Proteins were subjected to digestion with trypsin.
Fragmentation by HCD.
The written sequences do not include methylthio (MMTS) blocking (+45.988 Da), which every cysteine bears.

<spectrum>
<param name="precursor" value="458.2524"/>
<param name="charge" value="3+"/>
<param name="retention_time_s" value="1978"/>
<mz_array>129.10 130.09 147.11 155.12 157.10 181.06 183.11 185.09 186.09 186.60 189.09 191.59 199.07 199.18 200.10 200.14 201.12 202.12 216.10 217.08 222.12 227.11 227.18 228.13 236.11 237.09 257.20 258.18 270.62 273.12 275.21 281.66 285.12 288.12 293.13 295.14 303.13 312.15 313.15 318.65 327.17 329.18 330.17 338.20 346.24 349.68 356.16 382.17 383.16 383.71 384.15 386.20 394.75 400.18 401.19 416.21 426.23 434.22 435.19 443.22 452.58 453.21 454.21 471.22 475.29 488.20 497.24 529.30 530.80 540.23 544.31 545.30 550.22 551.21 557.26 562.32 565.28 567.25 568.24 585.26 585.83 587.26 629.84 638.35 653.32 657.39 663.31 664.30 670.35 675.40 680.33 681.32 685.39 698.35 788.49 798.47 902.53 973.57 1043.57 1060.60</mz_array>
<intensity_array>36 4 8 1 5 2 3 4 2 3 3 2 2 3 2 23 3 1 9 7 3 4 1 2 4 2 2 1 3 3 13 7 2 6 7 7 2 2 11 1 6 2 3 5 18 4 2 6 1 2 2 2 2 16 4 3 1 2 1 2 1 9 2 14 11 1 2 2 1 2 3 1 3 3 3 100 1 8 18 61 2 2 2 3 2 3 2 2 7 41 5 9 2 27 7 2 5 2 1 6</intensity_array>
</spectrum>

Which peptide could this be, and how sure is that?
PSQSANLLSEAKK (confidence 99%)

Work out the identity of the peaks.
| m/z | ion |
|---|---|
| 129.10 | y1-H2O |
| 130.09 | y1-NH3 |
| 147.11 | y1 |
| 157.10 | a2 |
| 183.11 | int. LS-H2O |
| 185.09 | b2 |
| 186.09 | int. AN |
| 189.09 | int. SE-CO |
| 199.07 | int. SE-H2O |
| 199.18 | int. LL-CO |
| 200.14 | int. AK |
| 201.12 | int. LS |
| 216.10 | int. SQ |
| 217.08 | int. SE |
| 227.18 | int. LL |
| 228.13 | int. NL |
| 257.20 | y2-H2O |
| 258.18 | y2-NH3 |
| 273.12 | int. SAN |
| 275.21 | y2 |
| 281.66 | y5^2 |
| 285.12 | int. SQS-H2O |
| 288.12 | int. SEA |
| 295.14 | b3-H2O |
| 303.13 | int. SQS |
| 312.15 | int. LSE-H2O |
| 313.15 | b3 |
| 330.17 | int. LSE |
| 338.20 | y6^2 |
| 346.24 | y3 |
| 382.17 | b4-H2O |
| 386.20 | int. SANL |
| 394.75 | y7^2 |
| 400.18 | b4 |
| 416.21 | int. SEAK |
| 443.22 | a5 |
| 452.58 | precursor-NH3^3 |
| 453.21 | b5-H2O |
| 471.22 | b5 |
| 475.29 | y4 |
| 530.80 | y10^2 |
| 544.31 | y5-H2O |
| 557.26 | a6 |
| 562.32 | y5 |
| 567.25 | b6-H2O |
| 568.24 | b6-NH3 |
| 585.26 | b6 |
| 585.83 | y11-H2O^2 |
| 629.84 | y12-NH3^2 |
| 638.35 | y12^2 |
| 657.39 | y6-H2O |
| 670.35 | a7 |
| 675.40 | y6 |
| 680.33 | b7-H2O |
| 681.32 | b7-NH3 |
| 698.35 | b7 |
| 788.49 | y7 |
| 902.53 | y8 |
| 973.57 | y9 |
| 1043.57 | y10-NH3 |
| 1060.60 | y10 |

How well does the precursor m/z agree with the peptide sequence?
The mass error is -0.3 ppm, as the calculated m/z is 458.2525.

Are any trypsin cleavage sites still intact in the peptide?
1 in total, after K12.